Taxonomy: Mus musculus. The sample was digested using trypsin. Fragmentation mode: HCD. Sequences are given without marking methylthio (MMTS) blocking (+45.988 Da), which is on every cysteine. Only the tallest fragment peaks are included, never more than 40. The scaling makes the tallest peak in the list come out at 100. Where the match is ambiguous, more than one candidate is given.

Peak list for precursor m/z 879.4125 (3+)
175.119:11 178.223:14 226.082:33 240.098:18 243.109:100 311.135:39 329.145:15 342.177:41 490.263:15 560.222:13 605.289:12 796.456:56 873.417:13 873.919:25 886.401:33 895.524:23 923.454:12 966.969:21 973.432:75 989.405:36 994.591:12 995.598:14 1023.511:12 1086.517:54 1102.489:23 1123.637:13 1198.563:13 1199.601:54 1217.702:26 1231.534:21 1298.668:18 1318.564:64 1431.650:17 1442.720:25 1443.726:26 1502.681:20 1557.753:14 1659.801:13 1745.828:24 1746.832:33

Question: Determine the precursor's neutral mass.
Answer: 2635.216 Da, obtained as 3 × (m/z − 1.00728).

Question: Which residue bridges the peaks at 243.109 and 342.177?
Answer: Difference 99.068, in line with valine (V) (residue mass 99.068).

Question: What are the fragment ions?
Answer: 175.119 = y1; 490.263 = y4; 605.289 = y5; 886.401 = y8; 973.432 = y9; 1086.517 = y10; 1199.601 = y11; 1298.668 = y12; 1442.720 = y14; 1557.753 = y15; 1745.828 = y17; 873.417 = y17²⁺; 243.109 = b2; 342.177 = b3; 226.082 = b2-NH3; 873.919 = y17²⁺ 13C; 1443.726 = y14 13C; 1746.832 = y17 13C

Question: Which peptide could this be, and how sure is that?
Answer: NQVTCLSVSTDGSVLLSGSHDESVR (confident)
Further peaks fit a co-eluting peptide: EQALSELSQDVTCYK (2+), giving 329.145 = b3; 560.222 = y4; 989.405 = y8; 1102.489 = y9; 1231.534 = y10; 1318.564 = y11; 1431.650 = y12; 1502.681 = y13